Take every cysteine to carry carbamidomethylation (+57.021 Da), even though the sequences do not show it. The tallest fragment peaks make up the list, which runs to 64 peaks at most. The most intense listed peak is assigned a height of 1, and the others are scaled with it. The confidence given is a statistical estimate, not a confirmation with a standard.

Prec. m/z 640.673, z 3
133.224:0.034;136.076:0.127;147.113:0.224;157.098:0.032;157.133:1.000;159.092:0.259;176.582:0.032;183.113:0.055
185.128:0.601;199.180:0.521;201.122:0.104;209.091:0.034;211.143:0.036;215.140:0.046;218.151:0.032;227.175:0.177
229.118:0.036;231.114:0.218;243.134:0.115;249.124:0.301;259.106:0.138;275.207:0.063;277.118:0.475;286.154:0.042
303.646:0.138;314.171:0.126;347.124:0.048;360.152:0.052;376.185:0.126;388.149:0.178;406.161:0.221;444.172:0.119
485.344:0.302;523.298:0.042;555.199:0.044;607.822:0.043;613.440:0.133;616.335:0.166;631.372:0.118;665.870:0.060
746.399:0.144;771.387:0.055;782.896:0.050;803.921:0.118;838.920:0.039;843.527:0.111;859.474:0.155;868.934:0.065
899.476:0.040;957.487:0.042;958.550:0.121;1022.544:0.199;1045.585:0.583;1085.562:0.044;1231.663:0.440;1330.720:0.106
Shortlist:
#1 ALEFEVWSDTEKPIKK (0.99)
Modifications: none; Monoisotopic mass: 1919.0040 Da; Share of listed intensity explained: 71%; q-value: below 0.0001; Protein match: TcaA 4th domain-containing protein (IGS65_005415, A0AAX1JZY9); Observed mass: 1918.997 Da
Ion assignments: 147.113 -> y1, 157.133 -> a2, 159.092 -> imm(W), 185.128 -> b2, 201.122 -> internal EV-CO, 211.143 -> internal PI, 215.140 -> internal LE-CO, 229.118 -> internal EV, 243.134 -> internal LE, 249.124 -> internal EF-CO, 259.106 -> internal EF-H2O, 275.207 -> y2, 277.118 -> internal EF, 286.154 -> internal VW, 314.171 -> b3, 376.185 -> internal FEV, 388.149 -> internal EFE-H2O, 406.161 -> internal EFE, 485.344 -> y4, 523.298 -> y9 2+, 607.822 -> y10-NH3 2+, 613.440 -> y5, 616.335 -> y10 2+, 665.870 -> y11 2+, 803.921 -> y13 2+, 843.527 -> y7, 958.550 -> y8, 1045.585 -> y9, 1231.663 -> y10, 1330.720 -> y11

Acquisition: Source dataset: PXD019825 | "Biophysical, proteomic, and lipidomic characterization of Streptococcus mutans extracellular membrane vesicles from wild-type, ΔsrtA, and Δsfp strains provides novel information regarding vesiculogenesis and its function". Source species: Streptococcus mutans serotype C. Sample conditions: material: cytoplasmic membrane; medium: Terleckyj defined medium; genotype: sfp deletion. Digestion of the proteins employed trypsin. Spectrometer: Q Exactive HF.